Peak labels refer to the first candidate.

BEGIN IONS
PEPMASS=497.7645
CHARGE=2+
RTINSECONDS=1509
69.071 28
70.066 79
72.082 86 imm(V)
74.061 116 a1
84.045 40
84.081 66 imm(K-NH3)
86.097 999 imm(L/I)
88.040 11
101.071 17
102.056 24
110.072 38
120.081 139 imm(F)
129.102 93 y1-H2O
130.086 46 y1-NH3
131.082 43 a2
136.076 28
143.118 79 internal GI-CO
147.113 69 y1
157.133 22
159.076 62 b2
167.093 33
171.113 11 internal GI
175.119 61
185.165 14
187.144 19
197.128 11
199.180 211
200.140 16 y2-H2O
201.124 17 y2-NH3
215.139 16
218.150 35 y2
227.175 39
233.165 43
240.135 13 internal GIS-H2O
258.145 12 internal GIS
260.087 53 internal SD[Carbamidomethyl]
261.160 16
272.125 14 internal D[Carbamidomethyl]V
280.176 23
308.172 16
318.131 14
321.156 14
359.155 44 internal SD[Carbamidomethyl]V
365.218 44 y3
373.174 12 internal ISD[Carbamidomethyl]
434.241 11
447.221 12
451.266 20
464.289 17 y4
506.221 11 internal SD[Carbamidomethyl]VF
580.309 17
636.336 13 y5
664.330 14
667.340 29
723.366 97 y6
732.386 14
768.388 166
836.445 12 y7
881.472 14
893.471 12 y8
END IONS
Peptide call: TGISD[Carbamidomethyl]VFAK
Match confidence: likely, 75%
Could also be: none of these, unlikely, 25%
Measured neutral mass: 993.514 Da

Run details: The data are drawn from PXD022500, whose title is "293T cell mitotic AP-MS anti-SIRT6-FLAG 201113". The analysed material came from Homo sapiens. The study asks how SIRT6 and the anaphase-promoting complex (APC/C) regulate each other during mitosis. HEK293T cells stably expressing FLAG-tagged SIRT6 or an empty vector were arrested in mitosis with paclitaxel, and anti-FLAG immunoprecipitates were analysed by affinity purification mass spectrometry to find SIRT6 interaction partners. Sample conditions: strain: HEK293T; material: cells; treatment: paclitaxel (mitotic arrest); time: mitosis; medium: DMEM with 10% fetal bovine serum; extract: anti-FLAG immunoprecipitation, in-gel digest. Protein digestion was performed with trypsin. Acquisition details: instrument Q Exactive HF, fragmentation HCD.